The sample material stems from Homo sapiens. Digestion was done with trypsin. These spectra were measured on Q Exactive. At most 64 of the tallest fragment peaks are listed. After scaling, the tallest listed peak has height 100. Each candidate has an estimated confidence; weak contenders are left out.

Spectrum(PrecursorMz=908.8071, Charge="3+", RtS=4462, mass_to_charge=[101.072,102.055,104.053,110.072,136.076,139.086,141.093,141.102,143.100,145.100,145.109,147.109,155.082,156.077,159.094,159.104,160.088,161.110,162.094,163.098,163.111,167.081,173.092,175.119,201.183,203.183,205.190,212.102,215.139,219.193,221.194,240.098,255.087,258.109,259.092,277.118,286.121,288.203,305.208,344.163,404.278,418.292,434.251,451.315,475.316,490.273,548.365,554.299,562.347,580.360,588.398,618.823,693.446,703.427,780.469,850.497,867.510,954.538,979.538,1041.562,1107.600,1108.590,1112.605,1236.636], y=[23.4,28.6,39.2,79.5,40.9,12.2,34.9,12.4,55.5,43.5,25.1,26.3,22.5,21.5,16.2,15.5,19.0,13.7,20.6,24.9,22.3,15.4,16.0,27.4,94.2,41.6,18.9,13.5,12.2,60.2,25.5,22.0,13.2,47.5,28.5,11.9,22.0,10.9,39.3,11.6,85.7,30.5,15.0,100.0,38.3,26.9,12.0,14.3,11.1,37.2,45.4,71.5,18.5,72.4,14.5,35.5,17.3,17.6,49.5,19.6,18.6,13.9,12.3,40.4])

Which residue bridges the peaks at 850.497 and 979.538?
The difference is 129.041, which corresponds to glutamate (E), residue mass 129.043.

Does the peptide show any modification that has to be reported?
Yes, this peptide carries an iTRAQ 8-plex tag on the N-terminus, oxidation on M9 and an iTRAQ 8-plex tag on K20.

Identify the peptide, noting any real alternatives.
[+304.2054]-VALDFENEM[+15.9949]ATAASSSSLEK[+304.2054] [90%]

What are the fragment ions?
| m/z | ion |
|---|---|
| 451.32 | y1 |
| 580.36 | y2 |
| 693.45 | y3 |
| 780.47 | y4 |
| 867.51 | y5 |
| 434.25 | y5(2+) |
| 954.54 | y6 |
| 1041.56 | y7 |
| 1112.61 | y8 |
| 404.28 | b1 |
| 475.32 | b2 |
| 588.40 | b3 |
| 703.43 | b4 |
| 850.50 | b5 |
| 979.54 | b6 |
| 562.35 | y2-18 |
| 102.06 | immonium E |
| 104.05 | immonium M |